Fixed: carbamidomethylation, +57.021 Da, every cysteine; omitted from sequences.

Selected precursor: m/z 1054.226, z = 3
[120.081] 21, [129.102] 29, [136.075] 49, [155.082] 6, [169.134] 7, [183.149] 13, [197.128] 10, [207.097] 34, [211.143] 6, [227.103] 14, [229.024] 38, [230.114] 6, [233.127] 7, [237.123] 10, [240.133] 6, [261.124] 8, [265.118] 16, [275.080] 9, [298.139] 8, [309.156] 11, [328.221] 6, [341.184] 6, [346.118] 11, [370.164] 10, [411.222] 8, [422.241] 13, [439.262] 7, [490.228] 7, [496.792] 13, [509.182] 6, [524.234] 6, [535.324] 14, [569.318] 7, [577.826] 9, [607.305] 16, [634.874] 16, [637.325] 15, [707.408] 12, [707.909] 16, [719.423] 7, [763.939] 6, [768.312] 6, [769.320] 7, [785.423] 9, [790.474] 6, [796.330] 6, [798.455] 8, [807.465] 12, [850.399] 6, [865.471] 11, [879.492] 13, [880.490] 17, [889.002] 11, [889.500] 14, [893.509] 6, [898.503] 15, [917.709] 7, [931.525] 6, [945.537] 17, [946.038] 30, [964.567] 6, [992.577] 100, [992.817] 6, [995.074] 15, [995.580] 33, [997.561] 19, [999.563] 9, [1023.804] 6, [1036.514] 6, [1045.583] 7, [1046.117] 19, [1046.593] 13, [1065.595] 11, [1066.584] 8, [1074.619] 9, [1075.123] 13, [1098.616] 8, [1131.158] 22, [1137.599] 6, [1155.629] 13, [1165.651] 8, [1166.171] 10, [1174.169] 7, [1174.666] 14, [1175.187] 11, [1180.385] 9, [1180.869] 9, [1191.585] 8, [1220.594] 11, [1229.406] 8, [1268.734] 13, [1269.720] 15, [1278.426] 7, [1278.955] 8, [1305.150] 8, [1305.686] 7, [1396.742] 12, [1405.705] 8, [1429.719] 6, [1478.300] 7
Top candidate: KKVPEPEAIPPNILSYLVTGISVNCAYTS
Est. probability: 90%
Modified residues: only the fixed ones | Theoretical neutral mass: 3159.6526 Da | Matched intensity: 45% | Bonds covered: 11 of 28 | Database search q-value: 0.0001 | Source protein: Plasma membrane calcium-transporting ATPase 1 (ATP2B1, P20020) | Order not fixed by the main ion series: V3-A8, P10-I13, L14-S15, T19-S22, V23-A26, T28-S29
Identified fragments: y2 (207.097), y3 (370.164), b2++ (129.102), b8 (879.492), b9 (992.577), b9++ (496.792), b13++ (707.408), b15++ (807.465), b16++ (889.002), b17++ (945.537), b18++ (995.074), b22++ (1174.169), y7-H2O (796.330), b15-H2O++ (798.455), b16-NH3++ (880.490), b20-NH3++ (1065.595), b22-NH3++ (1165.651), internal-PEA (298.139), internal-PPN (309.156), internal-NCA (346.118), internal-PEAI (411.222), internal-IPPN (422.241), internal-NCAY (509.182), internal-PEPEA (524.234), internal-PPNIL (535.324), Imm-Y (136.075), b13++ M+1 (707.909), b16++ M+1 (889.500), b17++ M+1 (946.038), b18++ M+1 (995.580), b22++ M+1 (1174.666)

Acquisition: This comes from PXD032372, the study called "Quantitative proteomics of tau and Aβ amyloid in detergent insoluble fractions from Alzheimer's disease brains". Species sampled: Homo sapiens. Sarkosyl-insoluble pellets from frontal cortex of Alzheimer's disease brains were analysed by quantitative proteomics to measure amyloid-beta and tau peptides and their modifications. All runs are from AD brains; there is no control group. Conditions of this sample: material: frontal cortex; clinical group: Alzheimer's disease. The peptides come from proteins digested with Lys-N. Fragment spectra were generated by HCD and measured on Orbitrap Eclipse.